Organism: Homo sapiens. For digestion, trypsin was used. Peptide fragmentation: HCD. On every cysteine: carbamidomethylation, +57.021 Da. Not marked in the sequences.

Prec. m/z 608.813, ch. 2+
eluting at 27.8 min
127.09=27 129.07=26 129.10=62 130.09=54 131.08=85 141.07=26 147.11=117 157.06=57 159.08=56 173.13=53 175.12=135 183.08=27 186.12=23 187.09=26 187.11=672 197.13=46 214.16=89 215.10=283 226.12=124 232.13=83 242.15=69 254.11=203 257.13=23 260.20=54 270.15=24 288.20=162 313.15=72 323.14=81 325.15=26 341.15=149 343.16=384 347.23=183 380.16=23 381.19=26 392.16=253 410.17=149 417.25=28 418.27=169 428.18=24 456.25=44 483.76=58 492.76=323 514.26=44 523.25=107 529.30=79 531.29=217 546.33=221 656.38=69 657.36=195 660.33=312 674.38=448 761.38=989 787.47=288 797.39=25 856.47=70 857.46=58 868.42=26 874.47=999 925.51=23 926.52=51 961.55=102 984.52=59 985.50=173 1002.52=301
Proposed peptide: N(deam)VQLTENEIR
Conf.: 99%
Modifications: deamidation on N1 | Elemental formula: C50H85N15O20 | Monoisotopic mass: 1215.6095 Da | Protein: Serine/threonine-protein phosphatase PP1-alpha catalytic subunit (PPP1CA, P62136) | Residues: 27-36 | Species: Homo sapiens | Stretches of unproven order: N1-V2
Annotation:
ion	m/z
y1	175.12
y2	288.20
y3	417.25
y4	531.29
y5	660.33
y6	761.38
y6²⁺	381.19
y7	874.47
y8	1002.52
b2	215.10
b3	343.16
b4	456.25
y4-NH3	514.26
y8-H2O	984.52
y8-NH3	985.50
y8-H2O²⁺	492.76
b3-H2O	325.15
a2	187.11
int(QL-CO)	214.16
int(QL)	242.15